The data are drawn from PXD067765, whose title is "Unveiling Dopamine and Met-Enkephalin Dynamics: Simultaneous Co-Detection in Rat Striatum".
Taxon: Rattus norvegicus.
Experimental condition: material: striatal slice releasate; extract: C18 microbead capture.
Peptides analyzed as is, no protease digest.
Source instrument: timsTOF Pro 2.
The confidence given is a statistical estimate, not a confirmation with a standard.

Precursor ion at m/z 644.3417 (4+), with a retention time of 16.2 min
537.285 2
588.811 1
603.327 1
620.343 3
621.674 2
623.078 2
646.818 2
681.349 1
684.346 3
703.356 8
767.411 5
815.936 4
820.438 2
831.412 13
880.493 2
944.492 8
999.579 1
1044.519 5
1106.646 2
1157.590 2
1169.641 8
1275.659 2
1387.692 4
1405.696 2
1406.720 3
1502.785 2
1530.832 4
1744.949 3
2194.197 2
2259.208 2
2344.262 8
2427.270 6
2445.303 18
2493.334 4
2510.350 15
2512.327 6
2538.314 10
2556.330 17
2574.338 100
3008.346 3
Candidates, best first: {"[Acetyl]-STSFARKSHTFLPKIFFRKM[Oxidation]S": "secure"}
PTMs: acetylation on the N-terminus and oxidation on M20
Mass error: -7.8 ppm
Share of listed intensity explained: 73%
Cleavages seen: 12 of 20
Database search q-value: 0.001
Taxon: Rattus norvegicus
Annotation:
537.285 2 y4
588.811 1 unknown
603.327 1 unknown
620.343 3 y5-CH4SO
621.674 2 unknown
623.078 2 unknown
646.818 2 b11^2+
681.349 1 unknown
684.346 3 y5
703.356 8 b12^2+
767.411 5 y6-CH4SO
815.936 4 b14^2+
820.438 2 b7
831.412 13 y6
880.493 2 y7-CH4SO
944.492 8 y7
999.579 1 unknown
1044.519 5 b9
1106.646 2 unknown
1157.590 2 unknown
1169.641 8 y9
1275.659 2 unknown
1387.692 4 b12-H2O
1405.696 2 b12
1406.720 3 unknown
1502.785 2 b13
1530.832 4 y12
1744.949 3 unknown
2194.197 2 b18
2259.208 2 unknown
2344.262 8 y19
2427.270 6 y20-H2O
2445.303 18 y20
2493.334 4 unknown
2510.350 15 unknown
2512.327 6 unknown
2538.314 10 unknown
2556.330 17 unknown
2574.338 100 p
3008.346 3 unknown